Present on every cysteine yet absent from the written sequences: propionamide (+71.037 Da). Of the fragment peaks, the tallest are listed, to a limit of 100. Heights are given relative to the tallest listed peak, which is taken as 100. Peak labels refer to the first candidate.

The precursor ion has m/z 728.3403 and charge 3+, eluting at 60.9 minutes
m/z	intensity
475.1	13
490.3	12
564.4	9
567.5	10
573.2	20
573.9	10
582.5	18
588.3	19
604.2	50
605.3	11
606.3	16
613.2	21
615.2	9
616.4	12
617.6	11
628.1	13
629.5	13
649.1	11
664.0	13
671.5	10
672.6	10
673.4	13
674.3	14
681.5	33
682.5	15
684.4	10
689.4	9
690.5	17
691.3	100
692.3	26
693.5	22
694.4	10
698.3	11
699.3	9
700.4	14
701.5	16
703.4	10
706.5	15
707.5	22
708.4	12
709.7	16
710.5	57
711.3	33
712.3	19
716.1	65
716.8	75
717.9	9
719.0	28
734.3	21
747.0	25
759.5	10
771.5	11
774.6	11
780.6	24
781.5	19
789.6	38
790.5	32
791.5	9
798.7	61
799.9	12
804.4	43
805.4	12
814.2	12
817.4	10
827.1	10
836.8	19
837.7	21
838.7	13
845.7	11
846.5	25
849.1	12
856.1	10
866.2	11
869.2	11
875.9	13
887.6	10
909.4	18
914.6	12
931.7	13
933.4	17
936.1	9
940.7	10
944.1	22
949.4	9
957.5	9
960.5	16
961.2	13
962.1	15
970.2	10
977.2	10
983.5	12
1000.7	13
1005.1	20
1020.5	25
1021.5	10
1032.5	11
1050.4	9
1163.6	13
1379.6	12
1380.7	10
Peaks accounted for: y(6) = 691.3 | y(5) = 604.2 | y(7) = 804.4 | y(14)++ = 789.6 | b(12)-H2O++ or y(12)++ = 681.5 | y(6) iso1 = 692.3 | y(9) = 1020.5 | b(13)++ = 747.0 | b(6) = 734.3 | b(18)++ = 1005.1 | b(5)-H2O = 588.3 | b(10)++ = 582.5 | b(12)++ = 690.5 | y(8) = 933.4 | b(5) = 606.3 | y(6)-NH3 = 674.3 | b(10) = 1163.6 | b(12) = 1379.6 | y(7) iso1 = 805.4 | y(4) = 490.3 | y(5) iso1 = 605.3 | b(12) iso1 = 1380.7 | y(10)++ = 567.5 | y(17)++ = 970.2 | y(9) iso1 = 1021.5 | b(9) = 1050.4 | b(8) = 949.4
Rank 1: EDTFLQSQTLSELSNDAER
Estimated probability: 99%
Monoisotopic mass: 2182.0026 Da | Error: -1.6 ppm | Explained intensity: 33% | Bond coverage: 12 of 18 | Observed mass: 2181.999 Da | Residues the ladder does not order: E1-D2, T3-L5, S7-Q8, D16-E18

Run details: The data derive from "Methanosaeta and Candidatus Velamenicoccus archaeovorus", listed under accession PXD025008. Recorded for this sample: run type: fraction series; organism: Methanosaeta and Candidatus Velamenicoccus archaeovorus (enrichment culture); material: cells; medium: methanogenic medium with limonene as carbon source; extract: 10 000 S pellet (10kS cells); fraction: gel slice 02. The digestion used trypsin. Note that the data were acquired on LTQ Orbitrap Velos with CID fragmentation. Expect fragment mass errors of up to 0.5 m/z.